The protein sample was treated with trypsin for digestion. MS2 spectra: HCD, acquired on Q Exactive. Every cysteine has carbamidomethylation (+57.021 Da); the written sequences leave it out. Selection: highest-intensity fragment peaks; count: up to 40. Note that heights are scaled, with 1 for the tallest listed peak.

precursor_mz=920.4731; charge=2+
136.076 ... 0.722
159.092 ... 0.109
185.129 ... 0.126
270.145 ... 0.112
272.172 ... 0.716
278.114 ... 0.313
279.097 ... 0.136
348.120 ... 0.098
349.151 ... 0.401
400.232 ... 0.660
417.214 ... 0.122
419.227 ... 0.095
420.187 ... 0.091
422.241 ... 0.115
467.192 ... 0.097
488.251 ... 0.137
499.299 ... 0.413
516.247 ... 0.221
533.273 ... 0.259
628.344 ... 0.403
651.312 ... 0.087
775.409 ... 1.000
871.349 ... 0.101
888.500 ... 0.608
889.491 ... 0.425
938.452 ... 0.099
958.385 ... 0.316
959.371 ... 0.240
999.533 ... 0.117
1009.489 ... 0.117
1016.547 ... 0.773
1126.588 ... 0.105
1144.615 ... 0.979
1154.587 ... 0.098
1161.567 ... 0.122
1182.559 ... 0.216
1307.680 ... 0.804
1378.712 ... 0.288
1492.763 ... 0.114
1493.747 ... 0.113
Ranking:
* LAYNAYQQIFEVQPR 99%
Mods: none
Calculated monoisotopic mass: 1838.9315 Da
Precursor mass error: +0.1 ppm
Intensity explained: 75%
Backbone bonds with an ion: 12 of 14
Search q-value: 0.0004
Measured neutral mass: 1838.932 Da
Residues whose order the peaks leave open: L1-A2, P14-R15
Fragment matches:
  272.172 y2
  400.232 y3
  499.299 y4
  628.344 y5
  775.409 y6
  888.500 y7
  1016.547 y8
  1144.615 y9
  1307.680 y10
  1378.712 y11
  1492.763 y12
  185.129 b2
  533.273 b5
  999.533 y8-NH3
  516.247 b5-NH3
  278.114 int(YN)
  349.151 int(AYN)
  420.187 int(YQQ)
  136.076 Y immonium